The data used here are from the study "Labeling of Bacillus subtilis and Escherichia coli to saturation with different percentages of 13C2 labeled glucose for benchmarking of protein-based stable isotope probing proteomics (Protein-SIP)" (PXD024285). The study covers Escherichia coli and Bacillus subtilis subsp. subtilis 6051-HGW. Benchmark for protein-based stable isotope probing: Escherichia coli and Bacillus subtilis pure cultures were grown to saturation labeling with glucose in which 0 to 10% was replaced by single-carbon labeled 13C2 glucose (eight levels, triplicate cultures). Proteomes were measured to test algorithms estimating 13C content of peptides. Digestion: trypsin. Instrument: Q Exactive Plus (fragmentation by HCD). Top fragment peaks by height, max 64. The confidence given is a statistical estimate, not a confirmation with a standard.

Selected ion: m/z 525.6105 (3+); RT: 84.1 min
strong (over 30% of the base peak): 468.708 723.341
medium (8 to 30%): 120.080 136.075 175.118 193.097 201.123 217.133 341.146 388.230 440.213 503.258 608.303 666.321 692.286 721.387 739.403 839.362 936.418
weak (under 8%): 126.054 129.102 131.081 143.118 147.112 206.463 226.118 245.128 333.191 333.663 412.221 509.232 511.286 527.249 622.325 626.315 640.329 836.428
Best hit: VPQDVSLIGYDNVR
Confidence: confident, 98%
Modified residues: none
Formula: C69H111N19O23
Precursor mass error: -0.2 ppm
Matched intensity: 67%
Bond coverage: 8 of 13
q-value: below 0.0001
Source protein: HTH-type transcriptional repressor PurR (purR, P0ACP8)
Position in protein: 265-278
Precursor neutral mass: 1573.810 Da
Residues the ladder does not order: V1-D4, V5-S6, N12-V13
Explained peaks:
| m/z | ion |
|---|---|
| 136.075 | Imm-Y |
| 175.118 | y1 |
| 201.123 | internal-SL |
| 226.118 | internal-PQ |
| 333.663 | y5^2 |
| 341.146 | internal-PQD |
| 388.230 | y3 |
| 412.221 | a4 |
| 440.213 | b4 |
| 503.258 | y4 |
| 527.249 | internal-PQDVS |
| 608.303 | b6-H2O |
| 626.315 | b6 |
| 640.329 | internal-PQDVSL |
| 666.321 | y5 |
| 721.387 | b7-H2O |
| 723.341 | y6 |
| 739.403 | b7 |
| 836.428 | y7 |